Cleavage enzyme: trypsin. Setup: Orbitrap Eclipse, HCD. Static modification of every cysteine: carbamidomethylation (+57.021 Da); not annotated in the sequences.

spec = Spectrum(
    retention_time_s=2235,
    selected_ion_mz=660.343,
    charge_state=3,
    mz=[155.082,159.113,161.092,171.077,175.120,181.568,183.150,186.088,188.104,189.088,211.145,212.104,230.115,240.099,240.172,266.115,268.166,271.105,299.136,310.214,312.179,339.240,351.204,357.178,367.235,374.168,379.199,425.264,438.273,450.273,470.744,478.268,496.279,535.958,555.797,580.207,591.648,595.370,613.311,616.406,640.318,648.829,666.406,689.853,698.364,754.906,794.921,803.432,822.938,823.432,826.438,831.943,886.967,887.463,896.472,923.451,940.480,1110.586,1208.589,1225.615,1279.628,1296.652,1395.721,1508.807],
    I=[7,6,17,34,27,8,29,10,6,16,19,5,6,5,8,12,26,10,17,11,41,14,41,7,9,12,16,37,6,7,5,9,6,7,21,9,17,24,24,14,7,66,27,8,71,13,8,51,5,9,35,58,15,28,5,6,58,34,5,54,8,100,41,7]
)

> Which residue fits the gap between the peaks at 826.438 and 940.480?
The match is asparagine (N): gap 114.042, residue mass 114.043.

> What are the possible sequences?
STQGPIVADK(ac)NCAK(ac)LHR
Est. probability: 0.90

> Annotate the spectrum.
* 1296.652 = y10
* 698.364 = y11(2+)
* 648.829 = y10(2+)
* 831.943 = y14(2+)
* 940.480 = y7
* 1225.615 = y9
* 803.432 = y13(2+)
* 312.179 = y2
* 1395.721 = y11
* 425.264 = y3
* 826.438 = y6
* 171.077 = b2-H2O
* 1110.586 = y8
* 183.150 = int(PI-CO)
* 887.463 = y15-NH3(2+)
* 175.120 = y1
* 666.406 = y5
* 268.166 = int(GPI)
* 613.311 = y9(2+)
* 595.370 = y4
* 555.797 = y8(2+)
* 211.145 = int(PI)
* 161.092 = a2
* 299.136 = b3-H2O
* 189.088 = b2
* 886.967 = y15-H2O(2+)
* 754.906 = y12(2+)
* 374.168 = b4
* 310.214 = int(PIV)
* 186.088 = int(QG)
* 823.432 = y14-NH3(2+)
* 367.235 = int(GPIV)
* 794.921 = y13-NH3(2+)
* 689.853 = y11-NH3(2+)
* 1279.628 = y10-NH3
* 640.318 = y10-NH3(2+)
* 155.082 = int(GP)
* 357.178 = int(ADK(ac))
* 1508.807 = y12
* 230.115 = int(TQ)
* 496.279 = int(PIVAD)
* 923.451 = y7-NH3
* 1208.589 = y9-NH3
* 470.744 = y7(2+)
* 212.104 = int(TQ-H2O)
* 822.938 = y14-H2O(2+)